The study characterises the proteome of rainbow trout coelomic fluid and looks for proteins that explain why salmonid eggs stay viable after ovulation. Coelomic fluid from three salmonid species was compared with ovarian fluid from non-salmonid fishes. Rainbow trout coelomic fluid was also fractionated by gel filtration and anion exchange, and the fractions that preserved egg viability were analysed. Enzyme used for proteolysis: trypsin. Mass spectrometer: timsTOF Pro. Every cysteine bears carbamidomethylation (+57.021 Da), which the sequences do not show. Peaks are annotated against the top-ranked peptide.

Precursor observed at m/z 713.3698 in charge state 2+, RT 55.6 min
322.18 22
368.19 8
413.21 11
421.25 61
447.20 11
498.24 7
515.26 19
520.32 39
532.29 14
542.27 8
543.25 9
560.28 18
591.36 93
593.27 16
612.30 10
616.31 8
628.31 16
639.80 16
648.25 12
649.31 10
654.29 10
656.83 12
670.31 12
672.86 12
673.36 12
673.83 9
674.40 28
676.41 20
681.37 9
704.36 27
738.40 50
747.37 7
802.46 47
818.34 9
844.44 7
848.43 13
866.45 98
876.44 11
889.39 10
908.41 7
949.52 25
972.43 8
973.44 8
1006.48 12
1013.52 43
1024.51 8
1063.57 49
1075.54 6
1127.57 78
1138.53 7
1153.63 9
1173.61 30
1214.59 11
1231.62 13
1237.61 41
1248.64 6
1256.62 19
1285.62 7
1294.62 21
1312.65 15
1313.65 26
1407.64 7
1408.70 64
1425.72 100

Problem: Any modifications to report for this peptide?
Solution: Yes (oxidation on M7).

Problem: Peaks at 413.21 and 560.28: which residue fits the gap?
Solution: The gap amounts to 147.07; the matching residue is phenylalanine (F) at residue mass 147.07.

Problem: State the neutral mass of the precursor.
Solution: Neutral mass: 1424.725 Da; formula: (m/z − 1.00728) × 2.

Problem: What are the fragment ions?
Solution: 322.18 [y2]; 421.25 [y3]; 520.32 [y4]; 591.36 [y5]; 738.40 [y6]; 866.45 [y7]; 1013.52 [y8]; 1127.57 [y9]; 628.31 [y10 2+]; 1312.65 [y11]; 656.83 [y11 2+]; 413.21 [b4]; 560.28 [b5]; 674.40 [y6-CH4SO]; 802.46 [y7-CH4SO]; 949.52 [y8-CH4SO]; 1063.57 [y9-CH4SO]; 1248.64 [y11-CH4SO]; 542.27 [b5-H2O]; 818.34 [b7-NH3]; 889.39 [b8-NH3]; 532.29 [a5]; 681.37 [precursor-CH4SO 2+]; 704.36 [precursor-H2O 2+]; 1425.72 [precursor]; 447.20 [internal-GQNF]

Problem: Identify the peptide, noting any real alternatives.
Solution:
1) IGQNFQM(+15.99)AVVFR	near certain

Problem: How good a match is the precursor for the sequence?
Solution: The m/z calculates to 713.3690, so the error is +1.1 ppm.

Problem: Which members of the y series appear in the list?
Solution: y2, y3, y4, y5, y6, y7, y8, y9, y10 and y11.

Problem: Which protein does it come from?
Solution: Coagulation factor XIII, A1 polypeptide a, tandem duplicate 1 (A0A8C7VKK6, Oncorhynchus mykiss), residues 536 to 547; number of other genes with the same peptide: 12.